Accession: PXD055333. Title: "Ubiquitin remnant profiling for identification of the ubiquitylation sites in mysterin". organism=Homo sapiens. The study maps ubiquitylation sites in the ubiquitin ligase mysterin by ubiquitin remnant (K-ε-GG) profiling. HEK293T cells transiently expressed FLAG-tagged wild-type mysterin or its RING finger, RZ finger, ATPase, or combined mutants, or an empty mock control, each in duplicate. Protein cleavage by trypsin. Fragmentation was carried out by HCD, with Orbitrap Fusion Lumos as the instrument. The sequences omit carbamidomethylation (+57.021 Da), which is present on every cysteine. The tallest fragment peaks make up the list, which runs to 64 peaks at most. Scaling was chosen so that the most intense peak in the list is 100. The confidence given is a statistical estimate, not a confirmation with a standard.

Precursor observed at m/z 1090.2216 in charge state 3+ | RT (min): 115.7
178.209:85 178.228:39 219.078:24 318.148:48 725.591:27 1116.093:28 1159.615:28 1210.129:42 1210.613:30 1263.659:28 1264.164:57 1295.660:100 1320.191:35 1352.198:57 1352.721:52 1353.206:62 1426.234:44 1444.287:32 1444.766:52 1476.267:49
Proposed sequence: M(ox)AVTFIGNSTAIQELFKRISEQFTAM(ox)FR
Confidence: possible, 60%
Other contenders: something else (possible, 40%)
Measured neutral mass: 3267.643 Da
Annotated peaks:
ion	m/z
b2	219.078
b3	318.148
y18(2+)	1116.093
y20(2+)	1210.129
y22-CH4SO(2+)	1263.659
y22-CH4SO(2+)+i	1264.164
y22(2+)	1295.660
y23(2+)	1352.198
y25(2+)	1476.267